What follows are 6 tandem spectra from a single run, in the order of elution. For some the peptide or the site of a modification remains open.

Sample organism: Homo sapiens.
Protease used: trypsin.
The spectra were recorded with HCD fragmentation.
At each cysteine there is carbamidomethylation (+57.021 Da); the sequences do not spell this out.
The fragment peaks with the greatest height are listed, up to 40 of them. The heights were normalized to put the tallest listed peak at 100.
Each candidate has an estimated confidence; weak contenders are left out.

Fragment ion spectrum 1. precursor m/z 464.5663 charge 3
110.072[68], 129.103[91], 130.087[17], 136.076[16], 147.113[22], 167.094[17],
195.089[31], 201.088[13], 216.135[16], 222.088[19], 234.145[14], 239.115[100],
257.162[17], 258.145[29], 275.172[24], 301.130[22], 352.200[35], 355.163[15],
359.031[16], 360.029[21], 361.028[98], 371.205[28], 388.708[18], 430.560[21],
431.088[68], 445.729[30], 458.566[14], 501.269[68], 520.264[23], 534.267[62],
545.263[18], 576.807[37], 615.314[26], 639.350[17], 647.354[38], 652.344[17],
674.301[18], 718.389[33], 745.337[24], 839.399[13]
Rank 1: THLSLSHNPEQK picked at isotope +1
Match probability: 0.90
Formula: C59H95N19O20
Cleavages seen: 9 of 11
Taxon: Homo sapiens
Annotated peaks: {"239.115": "b2", "129.103": "y1-18", "501.269": "y4", "110.072": "imm(H)", "576.807": "y10^2", "352.200": "b3", "445.729": "b8^2", "258.145": "y2-17", "615.314": "y5", "275.172": "y2", "520.264": "y9^2", "147.113": "y1", "430.560": "y11^3", "388.708": "b7^2", "257.162": "y2-18", "639.350": "b6", "130.087": "y1-17", "355.163": "internal-PEQ", "458.566": "parent-17^3", "839.399": "y7"}

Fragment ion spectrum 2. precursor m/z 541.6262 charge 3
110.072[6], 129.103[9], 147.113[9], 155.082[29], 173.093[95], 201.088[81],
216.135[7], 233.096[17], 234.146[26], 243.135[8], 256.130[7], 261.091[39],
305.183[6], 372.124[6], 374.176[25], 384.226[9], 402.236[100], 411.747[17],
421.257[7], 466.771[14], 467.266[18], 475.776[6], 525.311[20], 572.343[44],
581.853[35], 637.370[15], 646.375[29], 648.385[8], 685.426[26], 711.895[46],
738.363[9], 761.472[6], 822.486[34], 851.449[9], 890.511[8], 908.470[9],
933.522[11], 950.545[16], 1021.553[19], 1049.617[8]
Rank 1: AEMELVQHIGIPASK
Match probability: 0.99
Formula: C71H119N19O22S
Cleavages seen: 12 of 14
Taxon: Homo sapiens
Annotated peaks: {"402.236": "y4", "173.093": "a2", "201.088": "b2", "711.895": "y13^2", "572.343": "y6", "261.091": "internal-EM", "581.853": "y11^2", "822.486": "y8", "646.375": "y12^2", "685.426": "y7", "234.146": "y2", "374.176": "internal-MEL", "525.311": "y10^2", "467.266": "y9-17^2", "411.747": "y8^2", "233.096": "internal-EM-28", "950.545": "y9", "637.370": "y12-18^2", "466.771": "y9-18^2", "933.522": "y9-17", "147.113": "y1", "129.103": "y1-18", "384.226": "y4-18", "1049.617": "y10", "243.135": "internal-EL", "256.130": "internal-PAS", "421.257": "internal-HIGI", "216.135": "y2-18", "475.776": "y9^2", "305.183": "y3", "110.072": "imm(H)"}

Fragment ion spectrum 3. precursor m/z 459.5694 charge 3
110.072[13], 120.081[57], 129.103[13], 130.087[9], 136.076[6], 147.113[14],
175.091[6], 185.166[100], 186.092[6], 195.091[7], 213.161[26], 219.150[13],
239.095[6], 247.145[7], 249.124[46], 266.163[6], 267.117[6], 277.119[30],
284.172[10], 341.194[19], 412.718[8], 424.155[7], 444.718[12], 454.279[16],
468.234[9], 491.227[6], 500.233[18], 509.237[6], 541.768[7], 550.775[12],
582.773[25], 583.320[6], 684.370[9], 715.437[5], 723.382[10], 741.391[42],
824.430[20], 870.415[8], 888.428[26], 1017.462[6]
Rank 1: LVFEM[+15.9949]GTELGHK
Match probability: 0.99
Formula: C61H97N15O19S
Cleavages seen: 10 of 11
Taxon: Homo sapiens
Annotated peaks: {"185.166": "a2", "120.081": "imm(F)", "249.124": "internal-FE-28", "741.391": "y7", "277.119": "internal-FE", "888.428": "y8", "213.161": "b2", "582.773": "y10^2", "824.430": "y8-64", "341.194": "y3", "500.233": "y9-18^2", "454.279": "y4", "147.113": "y1", "110.072": "imm(H)", "219.150": "internal-VF-28", "129.103": "y1-18", "444.718": "y8^2", "550.775": "y10-64^2", "723.382": "y7-18", "284.172": "y2", "684.370": "y6", "130.087": "y1-17", "412.718": "y8-64^2", "870.415": "y8-18", "424.155": "internal-FEM[+15.9949]", "247.145": "internal-VF", "1017.462": "y9", "266.163": "y2-18", "509.237": "y9^2", "583.320": "y5"}

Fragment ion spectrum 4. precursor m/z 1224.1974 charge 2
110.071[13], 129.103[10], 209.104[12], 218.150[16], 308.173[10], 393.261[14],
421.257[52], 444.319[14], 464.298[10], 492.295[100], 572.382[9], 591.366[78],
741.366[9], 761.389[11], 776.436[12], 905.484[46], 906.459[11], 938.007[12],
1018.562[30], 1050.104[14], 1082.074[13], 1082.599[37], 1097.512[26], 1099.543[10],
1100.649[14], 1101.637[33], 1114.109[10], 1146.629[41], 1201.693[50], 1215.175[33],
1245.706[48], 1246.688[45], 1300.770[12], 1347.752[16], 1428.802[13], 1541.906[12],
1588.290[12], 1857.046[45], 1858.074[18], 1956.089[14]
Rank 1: AIVHAVGQELQVTGPFNLQLIAK picked at isotope +1
Match probability: 0.80
Also possible: AIVHAVGQELQ[+0.9840]VTGPFNLQLIAK, 0.10
Taxon: Homo sapiens
Annotated peaks, assuming the first: {"492.295": "b5", "591.366": "b6", "421.257": "b4", "1201.693": "y11", "1245.706": "b12", "905.484": "b9", "1146.629": "b11", "1215.175": "parent-17^2", "1018.562": "b10", "218.150": "y2", "1100.649": "y10", "393.261": "a4", "444.319": "y4", "110.071": "imm(H)", "1428.802": "y13", "938.007": "b18^2", "209.104": "internal-HA", "1300.770": "y12", "776.436": "b8", "1541.906": "y14", "129.103": "y1-18", "464.298": "a5", "308.173": "internal-VHA", "572.382": "y5"}

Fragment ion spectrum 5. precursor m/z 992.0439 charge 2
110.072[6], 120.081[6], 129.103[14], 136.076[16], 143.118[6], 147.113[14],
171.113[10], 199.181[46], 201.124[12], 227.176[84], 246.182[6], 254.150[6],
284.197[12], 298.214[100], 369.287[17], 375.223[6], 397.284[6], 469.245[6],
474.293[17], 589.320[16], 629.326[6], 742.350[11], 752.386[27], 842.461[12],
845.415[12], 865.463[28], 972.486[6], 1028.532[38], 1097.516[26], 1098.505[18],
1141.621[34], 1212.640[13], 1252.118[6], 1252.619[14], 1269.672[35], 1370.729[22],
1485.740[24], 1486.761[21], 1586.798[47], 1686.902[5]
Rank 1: LLAVTDTGALYLYDVEVK
Match probability: 0.99
Formula: C92H147N19O29
Cleavages seen: 16 of 17
Taxon: Homo sapiens
Annotated peaks: {"298.214": "b3", "227.176": "b2", "1586.798": "y14", "199.181": "a2", "1028.532": "y8", "1269.672": "y11", "1141.621": "y9", "865.463": "y7", "752.386": "y6", "1485.740": "y13", "1370.729": "y12", "369.287": "a4", "474.293": "y4", "589.320": "y5", "136.076": "imm(Y)", "147.113": "y1", "129.103": "y1-18", "1212.640": "y10", "284.197": "internal-LAV", "201.124": "internal-VT", "842.461": "b9", "171.113": "internal-AV", "397.284": "b4", "375.223": "y3", "246.182": "y2", "143.118": "internal-AV-28"}

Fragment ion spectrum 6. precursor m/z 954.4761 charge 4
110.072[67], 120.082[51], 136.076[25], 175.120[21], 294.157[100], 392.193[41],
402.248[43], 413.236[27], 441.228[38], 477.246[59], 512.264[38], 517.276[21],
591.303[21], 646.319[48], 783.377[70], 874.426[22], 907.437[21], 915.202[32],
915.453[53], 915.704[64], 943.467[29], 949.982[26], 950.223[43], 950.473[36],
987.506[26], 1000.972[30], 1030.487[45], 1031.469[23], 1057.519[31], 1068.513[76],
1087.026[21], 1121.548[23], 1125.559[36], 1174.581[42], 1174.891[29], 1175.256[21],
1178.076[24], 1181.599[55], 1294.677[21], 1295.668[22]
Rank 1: VGHFASQFLGYQQHDSQELLSFLLDGLHEDLNR picked at isotope +1
Match probability: 0.90
Formula: C171H253N47O53
Cleavages seen: 15 of 32
Taxon: Homo sapiens
Annotated peaks: {"294.157": "b3", "1068.513": "y9", "783.377": "y6", "110.072": "imm(H)", "915.704": "y31^4 M+2", "477.246": "y8^2", "1181.599": "y10", "915.453": "y31^4 M+1", "120.082": "imm(F)", "646.319": "y5", "402.248": "y3", "392.193": "y6^2", "441.228": "b4", "512.264": "b5", "915.202": "y31^4", "987.506": "b9", "136.076": "imm(Y)", "1178.076": "b21-18^2", "874.426": "b8", "175.120": "y1", "517.276": "y4", "1294.677": "y11", "591.303": "y10^2"}